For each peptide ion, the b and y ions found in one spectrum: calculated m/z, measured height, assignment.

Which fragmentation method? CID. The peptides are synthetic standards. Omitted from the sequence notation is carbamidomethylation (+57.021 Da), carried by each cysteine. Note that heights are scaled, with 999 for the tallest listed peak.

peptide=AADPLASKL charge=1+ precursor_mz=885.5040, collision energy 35
```text
* 347.2289;38 <y3>
* 355.1612;5 <b4>
* 418.2660;62 <y4>
* 468.2453;50 <b5>
* 531.3501;7 <y5>
* 539.2824;216 <b6>
* 626.3144;352 <b7>
* 628.4028;999 <y6>
* 743.4298;70 <y7>
* 754.4094;120 <b8>
* 814.4669;12 <y8>
```

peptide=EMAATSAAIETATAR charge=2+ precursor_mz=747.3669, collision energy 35
```text
* 246.1561;51 <y2>
* 261.0904;28 <b2>
* 332.1275;47 <b3>
* 347.2037;313 <y3>
* 403.1646;76 <b4>
* 416.7298;8 <y8^2>
* 418.2408;270 <y4>
* 495.7644;5 <y10^2>
* 504.2122;79 <b5>
* 519.2885;493 <y5>
* 546.2882;33 <y11^2>
* 581.8068;17 <y12^2>
* 591.2443;77 <b6>
* 617.3253;56 <y13^2>
* 648.3311;918 <y6>
* 662.2814;194 <b7>
* 682.8456;8 <y14^2>
* 733.3185;215 <b8>
* 761.4152;815 <y7>
* 832.4523;999 <y8>
* 846.4026;241 <b9>
* 903.4894;465 <y9>
* 975.4452;191 <b10>
* 990.5214;733 <y10>
* 1076.4928;137 <b11>
* 1091.5691;562 <y11>
* 1147.5299;141 <b12>
* 1162.6062;198 <y12>
* 1233.6433;142 <y13>
* 1248.5776;73 <b13>
* 1319.6147;17 <b14>
```

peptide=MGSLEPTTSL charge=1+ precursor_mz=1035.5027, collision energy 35
```text
* 320.1816;12 <y3>
* 389.1853;14 <b4>
* 421.2293;7 <y4>
* 518.2279;999 <b5>
* 518.2820;999 <y5>
* 615.2807;8 <b6>
* 647.3246;77 <y6>
* 716.3284;112 <b7>
* 760.4087;16 <y7>
* 817.3760;308 <b8>
* 847.4407;40 <y8>
* 904.4081;409 <b9>
* 904.4622;409 <y9>
```

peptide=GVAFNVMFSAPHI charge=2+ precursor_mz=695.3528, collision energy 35
```text
* 269.1608;146 <y2>
* 336.1792;10 <y6^2>
* 366.2136;330 <y3>
* 375.2027;47 <b4>
* 437.2507;619 <y4>
* 451.2336;14 <y8^2>
* 489.2456;84 <b5>
* 508.2551;134 <y9^2>
* 524.2827;505 <y5>
* 581.7893;549 <y10^2>
* 588.3140;308 <b6>
* 617.3079;302 <y11^2>
* 629.8055;563 <b12^2>
* 671.3511;999 <y6>
* 719.3545;59 <b7>
* 802.3916;649 <y7>
* 866.4229;261 <b8>
* 901.4600;237 <y8>
* 953.4550;473 <b9>
* 1015.5030;190 <y9>
* 1024.4921;118 <b10>
* 1121.5448;12 <b11>
* 1162.5714;98 <y10>
* 1233.6085;76 <y11>
* 1258.6038;70 <b12>
```